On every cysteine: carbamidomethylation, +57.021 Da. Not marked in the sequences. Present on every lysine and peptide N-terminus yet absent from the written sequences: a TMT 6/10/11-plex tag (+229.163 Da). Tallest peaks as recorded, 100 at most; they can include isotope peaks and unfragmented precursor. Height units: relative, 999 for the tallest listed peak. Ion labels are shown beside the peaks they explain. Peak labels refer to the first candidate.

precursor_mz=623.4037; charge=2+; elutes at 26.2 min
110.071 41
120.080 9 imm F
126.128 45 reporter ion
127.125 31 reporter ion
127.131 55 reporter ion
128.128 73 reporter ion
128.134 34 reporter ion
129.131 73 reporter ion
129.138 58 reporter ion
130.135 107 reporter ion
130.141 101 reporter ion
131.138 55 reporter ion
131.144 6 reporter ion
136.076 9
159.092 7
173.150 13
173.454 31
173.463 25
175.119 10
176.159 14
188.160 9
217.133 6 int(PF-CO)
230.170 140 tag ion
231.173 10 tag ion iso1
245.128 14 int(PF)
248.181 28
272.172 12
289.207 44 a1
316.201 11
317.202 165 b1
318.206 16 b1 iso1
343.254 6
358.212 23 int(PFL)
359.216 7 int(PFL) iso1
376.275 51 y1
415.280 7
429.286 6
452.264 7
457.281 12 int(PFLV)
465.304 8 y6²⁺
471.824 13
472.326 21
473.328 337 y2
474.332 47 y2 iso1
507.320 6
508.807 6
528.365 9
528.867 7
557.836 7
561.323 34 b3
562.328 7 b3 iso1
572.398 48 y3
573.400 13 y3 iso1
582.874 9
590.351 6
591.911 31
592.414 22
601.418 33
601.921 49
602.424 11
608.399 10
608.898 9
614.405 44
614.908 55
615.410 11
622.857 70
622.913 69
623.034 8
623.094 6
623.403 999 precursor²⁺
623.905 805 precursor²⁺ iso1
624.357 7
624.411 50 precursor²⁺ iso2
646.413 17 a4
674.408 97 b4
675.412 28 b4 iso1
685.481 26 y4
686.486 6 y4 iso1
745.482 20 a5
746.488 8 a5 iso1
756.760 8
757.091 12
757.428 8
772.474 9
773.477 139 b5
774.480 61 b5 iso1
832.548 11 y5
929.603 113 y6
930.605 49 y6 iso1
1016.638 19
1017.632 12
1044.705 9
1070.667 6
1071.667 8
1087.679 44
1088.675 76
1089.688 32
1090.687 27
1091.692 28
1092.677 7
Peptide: SPFLVPK
Est. probability: 0.99
Modified residues: only the fixed ones
Molecular formula: C55[13C]8H102N10[15N]2O13
Precursor mass error: +2.4 ppm
Explained intensity: 79%
Backbone bonds with an ion: 6 of 6
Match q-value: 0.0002
Taxon: Homo sapiens
Neutral mass: 1244.793 Da
Order not fixed by the main ion series: none

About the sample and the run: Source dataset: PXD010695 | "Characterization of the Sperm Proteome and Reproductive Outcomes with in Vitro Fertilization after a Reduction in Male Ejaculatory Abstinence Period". The sample comes from Homo sapiens. The sample: material: sperm from semen; clinical group: normal. Protease for the digest: trypsin. Instrument: Orbitrap Fusion (fragmentation by HCD).